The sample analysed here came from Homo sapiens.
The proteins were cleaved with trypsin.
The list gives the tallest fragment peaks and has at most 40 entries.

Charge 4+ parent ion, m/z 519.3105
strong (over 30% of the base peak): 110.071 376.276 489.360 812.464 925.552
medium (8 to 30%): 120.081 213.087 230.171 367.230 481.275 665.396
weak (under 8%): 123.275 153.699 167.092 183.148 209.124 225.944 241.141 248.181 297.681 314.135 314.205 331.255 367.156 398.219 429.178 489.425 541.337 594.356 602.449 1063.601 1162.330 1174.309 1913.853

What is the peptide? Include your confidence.
[TMT6plex]-HNIAFIHPDTPIIK[TMT6plex] (99%)

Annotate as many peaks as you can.
376.276 is y1 | 489.360 is y2 | 602.449 is y3 | 367.230 is b1 | 481.275 is b2 | 241.141 is b2^2 | 594.356 is b3 | 297.681 is b3^2 | 665.396 is b4 | 812.464 is b5 | 925.552 is b6 | 398.219 is b5-NH3^2 | 213.087 is internal PD | 314.135 is internal PDT | 110.071 is immonium H | 120.081 is immonium F | 230.171 is cleaved tag

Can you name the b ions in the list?
b1, b2, b3, b4, b5 and b6.

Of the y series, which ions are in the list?
y1, y2 and y3.